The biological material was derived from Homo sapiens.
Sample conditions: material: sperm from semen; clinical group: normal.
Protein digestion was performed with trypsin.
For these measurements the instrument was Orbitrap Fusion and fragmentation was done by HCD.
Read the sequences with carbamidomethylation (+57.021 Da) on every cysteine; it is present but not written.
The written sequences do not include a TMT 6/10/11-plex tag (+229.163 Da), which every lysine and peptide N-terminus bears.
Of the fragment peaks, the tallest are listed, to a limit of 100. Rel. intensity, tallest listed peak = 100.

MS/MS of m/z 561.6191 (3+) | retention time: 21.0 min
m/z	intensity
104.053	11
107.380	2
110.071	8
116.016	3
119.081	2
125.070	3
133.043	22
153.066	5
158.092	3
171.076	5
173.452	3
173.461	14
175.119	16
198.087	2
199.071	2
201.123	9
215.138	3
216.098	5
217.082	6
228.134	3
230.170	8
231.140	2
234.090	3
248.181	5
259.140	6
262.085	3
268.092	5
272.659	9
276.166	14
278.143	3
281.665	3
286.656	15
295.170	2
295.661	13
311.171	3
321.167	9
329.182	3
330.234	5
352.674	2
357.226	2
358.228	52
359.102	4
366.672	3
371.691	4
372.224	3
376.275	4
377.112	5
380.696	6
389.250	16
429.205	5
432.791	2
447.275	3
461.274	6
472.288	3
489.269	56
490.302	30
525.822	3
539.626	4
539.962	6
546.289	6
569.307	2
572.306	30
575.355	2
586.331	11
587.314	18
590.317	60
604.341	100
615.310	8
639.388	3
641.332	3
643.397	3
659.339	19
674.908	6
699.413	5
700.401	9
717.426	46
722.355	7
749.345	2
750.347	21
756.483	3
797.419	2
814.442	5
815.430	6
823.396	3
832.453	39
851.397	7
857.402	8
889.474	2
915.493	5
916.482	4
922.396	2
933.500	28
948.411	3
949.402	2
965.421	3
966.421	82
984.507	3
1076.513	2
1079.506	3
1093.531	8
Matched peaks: y5 at 604.341; b6 at 966.421; b3 at 590.317; b2 at 489.269; b1 at 358.228; y6 at 717.426; y7 at 832.453; y4 at 490.302; b3-18 at 572.306; y8 at 933.500; imm. C(cam) at 133.043; b4 at 750.347; y5-17 at 587.314; y3 at 389.250; y1 at 175.119; y2 at 276.166; y5-18 at 586.331; imm. M at 104.053; y6-17 at 700.401; whole tag at 230.170; y9 at 1093.531; b5 at 851.397; a4 at 722.355; internal TD at 217.082; y7-17 at 815.430; a2 at 461.274; y2-17 at 259.140; y7-18 at 814.442; internal NT at 216.098; a1 at 330.234; y8-18 at 915.493; internal CTD at 377.112; y6-18 at 699.413; internal CTD-18 at 359.102; y3-17 at 372.224; b6-18 at 948.411; b7 at 1079.506; internal INT-18 at 311.171; a5 at 823.396; internal TL at 215.138; internal INT at 329.182; y1-17 at 158.092; internal IN at 228.134; y4-18 at 472.288; internal TC-28 at 234.090; internal TC at 262.085; internal TD-18 at 199.071; y9-17 at 1076.513; internal NT-18 at 198.087; b6-17 at 949.402
Top hit: QMTCTDINTLTR
Conf.: firm
Modifications: only the fixed ones
Molecular formula: C65[13C]4H120N19[15N]O24S2
Precursor mass error: +1.4 ppm
Matched intensity: 76%
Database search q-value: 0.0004
Species: Homo sapiens
Precursor neutral mass: 1681.835 Da